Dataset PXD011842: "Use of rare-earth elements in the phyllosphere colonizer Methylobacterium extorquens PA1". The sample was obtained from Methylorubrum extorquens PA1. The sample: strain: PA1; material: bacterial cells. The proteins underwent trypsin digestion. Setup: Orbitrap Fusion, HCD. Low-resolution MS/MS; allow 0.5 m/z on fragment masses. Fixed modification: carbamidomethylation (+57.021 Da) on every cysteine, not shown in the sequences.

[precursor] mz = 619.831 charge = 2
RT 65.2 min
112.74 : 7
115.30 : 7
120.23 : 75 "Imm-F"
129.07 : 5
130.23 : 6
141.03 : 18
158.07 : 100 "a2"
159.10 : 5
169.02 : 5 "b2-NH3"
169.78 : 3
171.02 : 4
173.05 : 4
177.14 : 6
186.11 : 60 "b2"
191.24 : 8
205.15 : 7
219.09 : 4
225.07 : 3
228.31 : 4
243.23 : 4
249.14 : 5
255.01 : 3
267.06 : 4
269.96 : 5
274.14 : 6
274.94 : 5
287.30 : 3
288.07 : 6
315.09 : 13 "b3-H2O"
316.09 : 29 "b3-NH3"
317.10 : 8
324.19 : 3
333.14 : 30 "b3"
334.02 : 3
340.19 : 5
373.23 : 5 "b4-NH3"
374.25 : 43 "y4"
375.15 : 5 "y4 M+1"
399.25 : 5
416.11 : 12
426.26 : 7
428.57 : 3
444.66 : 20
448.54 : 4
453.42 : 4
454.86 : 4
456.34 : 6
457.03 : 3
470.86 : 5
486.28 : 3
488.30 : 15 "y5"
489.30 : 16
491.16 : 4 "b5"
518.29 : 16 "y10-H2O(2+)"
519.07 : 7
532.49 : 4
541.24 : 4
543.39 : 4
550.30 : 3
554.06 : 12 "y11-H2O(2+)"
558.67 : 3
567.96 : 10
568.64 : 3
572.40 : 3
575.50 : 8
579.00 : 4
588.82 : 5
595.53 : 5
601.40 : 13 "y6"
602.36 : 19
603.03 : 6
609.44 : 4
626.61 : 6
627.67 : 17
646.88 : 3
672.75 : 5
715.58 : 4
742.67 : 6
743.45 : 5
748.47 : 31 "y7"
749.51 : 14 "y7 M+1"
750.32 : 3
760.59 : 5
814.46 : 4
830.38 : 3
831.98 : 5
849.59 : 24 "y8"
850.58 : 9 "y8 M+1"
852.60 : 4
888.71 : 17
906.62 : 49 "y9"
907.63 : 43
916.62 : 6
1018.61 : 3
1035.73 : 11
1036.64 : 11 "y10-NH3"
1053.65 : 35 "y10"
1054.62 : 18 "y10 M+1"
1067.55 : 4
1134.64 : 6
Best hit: NAFGTFLNGAVK
Confidence: high
Formula: C57H87N15O16; Calculated monoisotopic mass: 1237.6455 Da; Matched intensity: 55%; Precursor neutral mass: 1237.647 Da